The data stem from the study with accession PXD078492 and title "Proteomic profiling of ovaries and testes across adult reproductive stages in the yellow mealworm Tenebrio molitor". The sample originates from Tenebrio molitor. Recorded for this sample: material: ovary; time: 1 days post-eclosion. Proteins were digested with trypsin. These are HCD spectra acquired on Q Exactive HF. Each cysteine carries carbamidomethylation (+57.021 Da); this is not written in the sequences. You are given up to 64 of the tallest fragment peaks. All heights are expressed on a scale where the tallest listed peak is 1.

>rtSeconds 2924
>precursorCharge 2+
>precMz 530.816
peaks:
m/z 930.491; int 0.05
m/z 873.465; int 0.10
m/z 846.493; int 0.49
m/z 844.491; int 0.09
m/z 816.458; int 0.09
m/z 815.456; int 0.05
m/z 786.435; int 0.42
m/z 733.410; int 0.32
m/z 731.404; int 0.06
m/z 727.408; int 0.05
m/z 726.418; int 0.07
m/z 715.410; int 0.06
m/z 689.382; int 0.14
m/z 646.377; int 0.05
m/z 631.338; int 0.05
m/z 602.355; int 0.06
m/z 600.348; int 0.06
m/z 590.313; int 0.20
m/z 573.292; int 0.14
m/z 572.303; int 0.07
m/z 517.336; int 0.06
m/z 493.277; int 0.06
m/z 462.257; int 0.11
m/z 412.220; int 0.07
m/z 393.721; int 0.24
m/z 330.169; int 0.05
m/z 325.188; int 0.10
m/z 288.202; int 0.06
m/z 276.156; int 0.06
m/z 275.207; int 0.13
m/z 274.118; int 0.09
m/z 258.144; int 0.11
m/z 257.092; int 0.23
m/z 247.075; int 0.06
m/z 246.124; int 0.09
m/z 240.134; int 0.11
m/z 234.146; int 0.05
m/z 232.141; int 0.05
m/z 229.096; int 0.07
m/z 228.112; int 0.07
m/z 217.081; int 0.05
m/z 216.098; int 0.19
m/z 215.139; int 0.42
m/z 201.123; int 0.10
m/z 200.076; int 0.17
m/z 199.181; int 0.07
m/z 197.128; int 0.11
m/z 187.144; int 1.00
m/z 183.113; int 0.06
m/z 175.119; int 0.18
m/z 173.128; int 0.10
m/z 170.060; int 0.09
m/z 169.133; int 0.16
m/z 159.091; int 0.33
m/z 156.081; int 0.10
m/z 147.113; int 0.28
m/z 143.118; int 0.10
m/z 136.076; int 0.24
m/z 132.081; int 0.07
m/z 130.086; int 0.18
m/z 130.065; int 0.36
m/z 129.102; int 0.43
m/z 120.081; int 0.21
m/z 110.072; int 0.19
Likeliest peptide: TLLSEIEKK, 99%
Elemental formula: C47H85N11O16; Calculated mass: 1059.6176 Da; Intensity explained: 36%; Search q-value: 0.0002; Stretches of unproven order: T1-L2, I6-E7
Peak identities: 129.102 y1-H2O, 130.086 y1-NH3, 147.113 y1, 187.144 a2, 197.128 b2-H2O, 215.139 b2, 275.207 y2, 517.336 y4, 646.377 y5, 733.410 y6, 846.493 y7